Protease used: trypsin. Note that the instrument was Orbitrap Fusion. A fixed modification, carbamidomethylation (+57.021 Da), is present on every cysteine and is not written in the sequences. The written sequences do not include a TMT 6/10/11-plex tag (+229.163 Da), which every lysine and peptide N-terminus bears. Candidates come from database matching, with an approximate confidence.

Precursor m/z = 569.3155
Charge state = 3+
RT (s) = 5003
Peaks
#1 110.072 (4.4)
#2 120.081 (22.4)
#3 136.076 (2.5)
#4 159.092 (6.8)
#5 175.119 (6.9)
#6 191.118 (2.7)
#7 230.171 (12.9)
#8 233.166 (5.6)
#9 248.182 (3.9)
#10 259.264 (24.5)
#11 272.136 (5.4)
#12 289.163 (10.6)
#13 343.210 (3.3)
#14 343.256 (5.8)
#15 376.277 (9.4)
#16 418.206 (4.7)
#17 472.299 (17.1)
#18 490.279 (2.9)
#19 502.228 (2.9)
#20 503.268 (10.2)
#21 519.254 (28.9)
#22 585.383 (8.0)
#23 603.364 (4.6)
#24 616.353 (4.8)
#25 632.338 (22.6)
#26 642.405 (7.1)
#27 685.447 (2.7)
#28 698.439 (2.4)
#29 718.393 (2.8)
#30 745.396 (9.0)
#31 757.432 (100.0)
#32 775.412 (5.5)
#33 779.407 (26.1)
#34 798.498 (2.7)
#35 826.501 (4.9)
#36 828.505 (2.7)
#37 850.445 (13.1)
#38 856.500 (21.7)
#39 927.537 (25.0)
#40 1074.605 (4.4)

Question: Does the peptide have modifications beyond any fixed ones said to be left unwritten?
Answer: The answer is no.

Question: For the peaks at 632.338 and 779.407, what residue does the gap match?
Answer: The gap amounts to 147.069; the matching residue is phenylalanine (F) at residue mass 147.068.

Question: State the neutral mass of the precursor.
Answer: Take the m/z, subtract 1.00728, multiply what remains by 3, and you get 1704.925 Da.

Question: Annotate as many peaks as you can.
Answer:
m/z 120.08: imm. F
m/z 175.12: y1
m/z 230.17: whole tag
m/z 272.14: y2-NH3
m/z 289.16: y2
m/z 343.26: b1
m/z 418.21: y3
m/z 472.30: b2
m/z 502.23: y4-NH3
m/z 519.25: y4
m/z 585.38: b3
m/z 632.34: y5
m/z 642.41: b4
m/z 757.43: b5
m/z 779.41: y6
m/z 828.51: a6
m/z 850.45: y7
m/z 856.50: b6
m/z 927.54: b7
m/z 1074.61: b8

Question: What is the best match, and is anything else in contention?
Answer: LEIGDVAFITENR [99%]

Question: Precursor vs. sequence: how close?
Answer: The calculated m/z comes out at 569.3156, for an error of -0.2 ppm.